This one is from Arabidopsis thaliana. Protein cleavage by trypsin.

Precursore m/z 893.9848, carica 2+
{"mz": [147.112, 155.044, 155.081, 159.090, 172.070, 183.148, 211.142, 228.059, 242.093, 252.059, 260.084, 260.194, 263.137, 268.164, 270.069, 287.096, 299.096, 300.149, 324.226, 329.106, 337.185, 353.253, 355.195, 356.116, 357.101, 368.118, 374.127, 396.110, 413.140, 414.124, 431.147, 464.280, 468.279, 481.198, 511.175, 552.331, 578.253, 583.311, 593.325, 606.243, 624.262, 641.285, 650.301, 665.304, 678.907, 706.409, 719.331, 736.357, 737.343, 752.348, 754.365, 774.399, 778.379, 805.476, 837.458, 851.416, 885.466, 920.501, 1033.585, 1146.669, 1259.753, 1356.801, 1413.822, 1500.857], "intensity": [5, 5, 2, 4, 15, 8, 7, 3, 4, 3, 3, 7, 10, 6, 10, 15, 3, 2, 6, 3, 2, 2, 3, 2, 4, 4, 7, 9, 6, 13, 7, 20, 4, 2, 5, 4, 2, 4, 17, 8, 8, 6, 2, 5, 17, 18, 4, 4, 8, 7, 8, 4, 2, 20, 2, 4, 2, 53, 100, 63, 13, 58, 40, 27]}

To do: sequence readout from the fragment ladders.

Given a precursor m/z of 893.9848 and a charge of 2+, the neutral mass equals 1785.955 Da.

y ladder as read from the C-terminus, with water plus a proton (19.018) as the base:
y1 147.112: +128.094 = K
y2 260.194: +113.082 = L/I
y4 464.280: +204.086 = a gap (could be F + G, in either order)
y5 593.325: +129.045 = E
y6 706.409: +113.084 = L/I
y7 805.476: +99.067 = V
y8 920.501: +115.025 = D
y9 1033.585: +113.084 = L/I
y10 1146.669: +113.084 = L/I
y11 1259.753: +113.084 = L/I
y12 1356.801: +97.048 = P
y13 1413.822: +57.021 = G
y14 1500.857: +87.035 = S
Last y -> MH+ (whole peptide): 286.11 = a stretch that the mass alone does not identify

From a start of one proton (1.007), the b ions read from the N-terminal end:
b2 172.070: +171.063 = a gap (could be G + N, in either order)
b3 287.096: +115.026 = D
b4 374.127: +87.031 = S
b5 431.147: +57.020 = G
b7 641.285: +210.138 = a gap (could be L/I + P, in either order)
b8 754.365: +113.080 = L/I

Sequence with mass gaps: [171.063]DSGPLLLDVLE[204.086]LK. I and L are not distinguished.

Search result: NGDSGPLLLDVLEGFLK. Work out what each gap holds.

- NG: calculated 171.064, observed 171.063
- GF: calculated 204.090, observed 204.086
Whole peptide: calculated 1785.951 Da, measured 1785.955.

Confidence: almost certain, 99%
Marked peaks: 147.112 is y1+ | 155.044 is b2-NH3+ | 155.081 is internal-GP | 172.070 is b2+ | 183.148 is internal-PL-CO | 211.142 is internal-PL | 260.084 is internal-GDS | 260.194 is y2+ | 268.164 is internal-GPL | 270.069 is b3-NH3+ | 287.096 is b3+ | 324.226 is internal-PLL | 355.195 is internal-SGPL | 356.116 is b4-H2O+ | 357.101 is b4-NH3+ | 374.127 is b4+ | 413.140 is b5-H2O+ | 414.124 is b5-NH3+ | 431.147 is b5+ | 464.280 is y4+ | 511.175 is b6-NH3+ | 552.331 is internal-PLLLD | 593.325 is y5+ | 624.262 is b7-NH3+ | 641.285 is b7+ | 678.907 is y12++ | 706.409 is y6+ | 736.357 is b8-H2O+ | 737.343 is b8-NH3+ | 754.365 is b8+ | 805.476 is y7+ | 885.466 is precursor-NH3++ | 920.501 is y8+ | 1033.585 is y9+ | 1146.669 is y10+ | 1259.753 is y11+ | 1356.801 is y12+ | 1413.822 is y13+ | 1500.857 is y14+